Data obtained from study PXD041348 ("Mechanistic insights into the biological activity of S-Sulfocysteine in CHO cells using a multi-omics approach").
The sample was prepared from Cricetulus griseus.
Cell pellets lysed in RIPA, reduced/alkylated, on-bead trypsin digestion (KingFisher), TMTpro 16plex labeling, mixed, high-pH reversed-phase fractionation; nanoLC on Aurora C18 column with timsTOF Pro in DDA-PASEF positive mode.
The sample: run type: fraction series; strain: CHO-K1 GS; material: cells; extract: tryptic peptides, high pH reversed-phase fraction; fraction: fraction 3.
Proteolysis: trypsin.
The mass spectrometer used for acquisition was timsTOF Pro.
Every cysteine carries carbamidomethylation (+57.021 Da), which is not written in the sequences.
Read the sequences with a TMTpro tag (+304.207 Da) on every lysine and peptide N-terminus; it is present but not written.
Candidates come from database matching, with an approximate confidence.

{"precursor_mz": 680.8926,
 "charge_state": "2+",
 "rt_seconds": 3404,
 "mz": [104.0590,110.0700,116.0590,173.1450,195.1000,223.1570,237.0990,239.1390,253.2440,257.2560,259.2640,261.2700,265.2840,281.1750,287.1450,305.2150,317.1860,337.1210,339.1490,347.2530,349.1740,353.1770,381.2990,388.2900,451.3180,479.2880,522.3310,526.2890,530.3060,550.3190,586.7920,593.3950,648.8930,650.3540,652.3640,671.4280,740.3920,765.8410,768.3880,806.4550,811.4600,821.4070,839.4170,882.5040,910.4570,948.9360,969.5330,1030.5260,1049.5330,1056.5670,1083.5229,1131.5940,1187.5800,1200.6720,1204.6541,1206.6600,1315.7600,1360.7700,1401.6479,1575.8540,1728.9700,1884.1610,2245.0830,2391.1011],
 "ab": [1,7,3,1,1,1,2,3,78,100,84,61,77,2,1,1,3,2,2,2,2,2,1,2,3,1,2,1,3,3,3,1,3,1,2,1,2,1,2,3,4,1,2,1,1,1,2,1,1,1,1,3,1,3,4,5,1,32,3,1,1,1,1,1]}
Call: SSAMSAAK 0.80
Neutral mass: 1359.771 Da
Interpreted peaks: 1360.7700 = precursor, 811.4600 = y5, 451.3180 = y1, 550.3190 = b3, 522.3310 = a3, 839.4170 = b6, 969.5330 = y7, 768.3880 = b5, 740.3920 = a5, 305.2150 = whole tag, 910.4570 = b7, 593.3950 = y3, 479.2880 = b2, 821.4070 = b6-H2O, 882.5040 = y6